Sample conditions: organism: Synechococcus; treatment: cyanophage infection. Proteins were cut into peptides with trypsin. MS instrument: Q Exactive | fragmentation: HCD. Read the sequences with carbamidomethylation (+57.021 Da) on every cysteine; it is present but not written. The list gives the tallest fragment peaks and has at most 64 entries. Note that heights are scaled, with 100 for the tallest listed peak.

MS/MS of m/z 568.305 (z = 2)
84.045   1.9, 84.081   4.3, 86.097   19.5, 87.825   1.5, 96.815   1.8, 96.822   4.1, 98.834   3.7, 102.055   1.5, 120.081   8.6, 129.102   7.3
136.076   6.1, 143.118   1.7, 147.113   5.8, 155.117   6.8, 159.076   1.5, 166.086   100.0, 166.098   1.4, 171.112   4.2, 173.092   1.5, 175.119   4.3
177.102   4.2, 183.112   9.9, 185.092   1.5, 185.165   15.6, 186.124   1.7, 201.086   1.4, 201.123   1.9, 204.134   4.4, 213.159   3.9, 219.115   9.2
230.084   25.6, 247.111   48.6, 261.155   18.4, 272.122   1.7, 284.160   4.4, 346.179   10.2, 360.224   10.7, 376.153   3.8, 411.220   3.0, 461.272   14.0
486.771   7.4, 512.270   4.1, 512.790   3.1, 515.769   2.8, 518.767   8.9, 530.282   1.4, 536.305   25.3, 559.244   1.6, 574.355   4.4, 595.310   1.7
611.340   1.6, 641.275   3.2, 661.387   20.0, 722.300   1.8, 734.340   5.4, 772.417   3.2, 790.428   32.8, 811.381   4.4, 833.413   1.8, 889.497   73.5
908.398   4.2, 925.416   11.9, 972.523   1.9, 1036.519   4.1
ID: VM(ox)VESITVGGK
How sure: high
Could also be: none close
Modified residues: oxidation on M2
Formula: C48H86N12O17S
Calculated monoisotopic mass: 1134.5955 Da
Bonds covered: 10 of 10
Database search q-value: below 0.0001
Order taken from the database: none
Ions assigned:
84.045   1.9 <Imm-E-H2O>, 84.081   4.3 <Imm-K-NH3>, 86.097   19.5 <Imm-L/I>, 87.825   1.5 <?>, 96.815   1.8 <?>, 96.822   4.1 <?>, 98.834   3.7 <?>, 102.055   1.5 <Imm-E>, 120.081   8.6 <?>, 129.102   7.3 <y1-H2O>
136.076   6.1 <?>, 143.118   1.7 <?>, 147.113   5.8 <y1>, 155.117   6.8 <?>, 159.076   1.5 <?>, 166.086   100.0 <?>, 166.098   1.4 <?>, 171.112   4.2 <?>, 173.092   1.5 <?>, 175.119   4.3 <?>
177.102   4.2 <?>, 183.112   9.9 <b2-CH4SO>, 185.092   1.5 <?>, 185.165   15.6 <?>, 186.124   1.7 <y2-H2O>, 201.086   1.4 <?>, 201.123   1.9 <internal SI>, 204.134   4.4 <y2>, 213.159   3.9 <?>, 219.115   9.2 <a2>
230.084   25.6 <?>, 247.111   48.6 <b2>, 261.155   18.4 <y3>, 272.122   1.7 <?>, 284.160   4.4 <?>, 346.179   10.2 <b3>, 360.224   10.7 <y4>, 376.153   3.8 <internal M(ox)VE>, 411.220   3.0 <b4-CH4SO>, 461.272   14.0 <y5>
486.771   7.4 <y10-CH4SO 2+>, 512.270   4.1 <?>, 512.790   3.1 <?>, 515.769   2.8 <?>, 518.767   8.9 <y10 2+>, 530.282   1.4 <?>, 536.305   25.3 <prec-CH4SO 2+>, 559.244   1.6 <?>, 574.355   4.4 <y6>, 595.310   1.7 <?>
611.340   1.6 <b6-CH4SO>, 641.275   3.2 <?>, 661.387   20.0 <y7>, 722.300   1.8 <?>, 734.340   5.4 <?>, 772.417   3.2 <y8-H2O>, 790.428   32.8 <y8>, 811.381   4.4 <?>, 833.413   1.8 <?>, 889.497   73.5 <y9>
908.398   4.2 <?>, 925.416   11.9 <?>, 972.523   1.9 <?>, 1036.519   4.1 <?>